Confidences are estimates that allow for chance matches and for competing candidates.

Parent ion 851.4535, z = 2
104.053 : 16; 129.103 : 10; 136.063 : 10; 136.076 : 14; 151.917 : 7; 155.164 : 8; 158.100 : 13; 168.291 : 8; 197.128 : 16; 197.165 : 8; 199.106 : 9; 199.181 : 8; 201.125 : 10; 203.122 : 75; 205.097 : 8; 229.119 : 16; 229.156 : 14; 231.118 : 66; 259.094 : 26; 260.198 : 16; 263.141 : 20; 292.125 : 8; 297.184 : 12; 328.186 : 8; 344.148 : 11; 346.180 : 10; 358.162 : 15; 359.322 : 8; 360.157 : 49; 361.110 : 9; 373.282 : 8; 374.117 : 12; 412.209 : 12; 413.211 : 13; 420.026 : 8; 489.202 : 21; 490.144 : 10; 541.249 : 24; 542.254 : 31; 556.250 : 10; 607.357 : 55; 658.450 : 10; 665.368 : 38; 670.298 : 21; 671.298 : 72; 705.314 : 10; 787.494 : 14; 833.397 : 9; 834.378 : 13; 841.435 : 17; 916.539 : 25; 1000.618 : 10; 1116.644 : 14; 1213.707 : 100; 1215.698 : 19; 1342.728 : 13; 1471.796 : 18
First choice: MVEEPTVEETIAILK (confidence 99%)
Modifications: none
Elemental formula: C75H128N16O26S
Monoisotopic mass: 1700.8906 Da
Precursor error: +1.1 ppm
Identified fragments: imm. M = 104.053 | y1-H2O = 129.103 | internal PT = 199.106 | internal TV = 201.125 | a2 = 203.122 | internal VE = 229.119 | b2 = 231.118 | internal EE = 259.094 | y2 = 260.198 | internal VEE = 358.162 | b3 = 360.157 | y3 = 373.282 | b4 = 489.202 | y11(2+) = 607.357 | y6 = 658.450 | y7 = 787.494 | y8 = 916.539 | y10 = 1116.644 | y11 = 1213.707 | y13 = 1471.796

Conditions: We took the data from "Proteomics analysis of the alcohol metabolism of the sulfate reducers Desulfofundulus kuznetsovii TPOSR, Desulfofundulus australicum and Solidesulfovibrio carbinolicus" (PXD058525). The sample: organism: Desulfofundulus kuznetsovii; strain: TPOSR; material: cells; genotype: wild type; treatment: electron donor: lactate (control); dose: 20 mM; time: mid-exponential phase; setting: 55 °C. Enzyme: trypsin. Spectra from Orbitrap Exploris 480, fragmentation method HCD.